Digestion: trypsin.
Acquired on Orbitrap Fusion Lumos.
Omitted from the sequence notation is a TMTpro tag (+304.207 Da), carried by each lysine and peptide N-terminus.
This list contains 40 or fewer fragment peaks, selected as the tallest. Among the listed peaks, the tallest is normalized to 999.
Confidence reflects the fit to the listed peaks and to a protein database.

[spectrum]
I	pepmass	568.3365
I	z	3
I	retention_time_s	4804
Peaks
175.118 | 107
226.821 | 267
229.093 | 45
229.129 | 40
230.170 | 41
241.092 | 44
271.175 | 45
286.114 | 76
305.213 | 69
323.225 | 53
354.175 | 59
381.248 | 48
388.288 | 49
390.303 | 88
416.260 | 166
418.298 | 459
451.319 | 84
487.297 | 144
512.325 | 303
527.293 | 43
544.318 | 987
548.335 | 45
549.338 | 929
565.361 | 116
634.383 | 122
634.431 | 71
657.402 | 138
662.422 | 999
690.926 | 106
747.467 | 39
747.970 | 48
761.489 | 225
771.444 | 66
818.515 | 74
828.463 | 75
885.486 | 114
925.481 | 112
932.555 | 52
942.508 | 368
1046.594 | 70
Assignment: IMLVGGGNIGAGLAR
How sure: very high
Runners-up: none found
Mods: only the fixed ones
Matched intensity: 79%
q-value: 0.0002
Order not shown by the fragments: G12-A14
Peak annotations: 175.12 -> y1, 416.26 -> y4, 487.30 -> y5, 544.32 -> y6, 657.40 -> y7, 771.44 -> y8, 828.46 -> y9, 885.49 -> y10, 942.51 -> y11, 418.30 -> b1, 549.34 -> b2, 662.42 -> b3, 761.49 -> b4, 818.52 -> b5, 932.56 -> b7, 1046.59 -> b8, 229.13 -> y2-17, 527.29 -> y6-17, 925.48 -> y11-17, 390.30 -> a1, 634.43 -> a3, 229.09 -> int GGN, 286.11 -> int GGGN, 305.21 -> tag ion